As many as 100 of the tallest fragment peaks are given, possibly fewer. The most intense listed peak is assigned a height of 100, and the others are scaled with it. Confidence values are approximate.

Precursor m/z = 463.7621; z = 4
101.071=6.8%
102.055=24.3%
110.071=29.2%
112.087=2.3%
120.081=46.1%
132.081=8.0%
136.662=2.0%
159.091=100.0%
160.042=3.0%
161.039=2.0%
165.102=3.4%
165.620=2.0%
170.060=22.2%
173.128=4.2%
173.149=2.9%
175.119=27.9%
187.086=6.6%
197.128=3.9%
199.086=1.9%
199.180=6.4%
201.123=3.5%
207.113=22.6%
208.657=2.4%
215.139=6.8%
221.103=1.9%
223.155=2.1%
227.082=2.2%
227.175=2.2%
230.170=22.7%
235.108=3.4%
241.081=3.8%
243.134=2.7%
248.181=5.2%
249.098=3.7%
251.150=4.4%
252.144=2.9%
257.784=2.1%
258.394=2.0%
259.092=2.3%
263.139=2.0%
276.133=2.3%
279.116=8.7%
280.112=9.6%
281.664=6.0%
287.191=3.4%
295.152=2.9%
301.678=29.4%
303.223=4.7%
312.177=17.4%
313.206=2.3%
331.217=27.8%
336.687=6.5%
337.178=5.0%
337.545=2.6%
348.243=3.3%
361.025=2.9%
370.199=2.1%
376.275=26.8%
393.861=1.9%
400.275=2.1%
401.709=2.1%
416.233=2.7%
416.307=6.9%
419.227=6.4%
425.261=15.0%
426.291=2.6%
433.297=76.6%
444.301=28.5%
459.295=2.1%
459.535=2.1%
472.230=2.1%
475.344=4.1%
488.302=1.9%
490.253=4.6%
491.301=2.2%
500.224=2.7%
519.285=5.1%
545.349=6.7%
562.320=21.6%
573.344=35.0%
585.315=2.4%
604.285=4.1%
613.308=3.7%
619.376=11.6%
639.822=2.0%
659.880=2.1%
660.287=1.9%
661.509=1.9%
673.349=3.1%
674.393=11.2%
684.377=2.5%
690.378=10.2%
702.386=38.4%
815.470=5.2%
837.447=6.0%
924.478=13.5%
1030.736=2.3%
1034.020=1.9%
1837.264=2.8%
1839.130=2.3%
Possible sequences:
* [+229.1629]-TIEEIISFQHLHR, probability 99%
Modifications: a TMT 6/10/11-plex tag on the N-terminus | Matched intensity: 55% | Source protein: Volume-regulated anion channel subunit LRRC8A (Lrrc8a, Q80WG5) | Measured neutral mass: 1851.019 Da | Residues the ladder does not order: none
Peaks accounted for: 101.071 Imm-Q, 102.055 Imm-E, 110.071 Imm-H, 112.087 Imm-R-NH3, 120.081 Imm-F, 173.128 internal IS-CO, 175.119 y1, 199.180 internal II-CO, 201.123 internal IS, 207.113 internal SF-CO, 215.139 internal IE-CO, 223.155 internal HL-CO, 227.175 internal II, 230.170 cleaved tag, 235.108 internal SF, 241.081 internal EE-H2O, 243.134 internal IE, 251.150 internal HL, 259.092 internal EE, 276.133 internal FQ, 281.664 y4++, 295.152 y2-NH3, 303.223 a1, 312.177 y2, 331.217 b1, 337.178 y5-NH3++, 416.307 a2, 419.227 y6++, 425.261 y3, 426.291 b2-H2O, 444.301 b2, 500.224 internal SFQH, 519.285 y8++, 545.349 a3, 562.320 y4, 573.344 b3, 673.349 y5-NH3, 674.393 a4, 684.377 b4-H2O, 690.378 y5, 702.386 b4, 815.470 b5, 837.447 y6, 924.478 y7

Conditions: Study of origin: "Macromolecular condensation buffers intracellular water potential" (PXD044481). The sample was taken from Mus musculus. Conditions of this sample: material: primary lung fibroblasts; tmt channels: control, hypoosmotic, hyperosmotic, low temperature, high temperature (duplicates) mixed in one run. Digested with trypsin. Fragmentation: HCD; instrument: Q Exactive.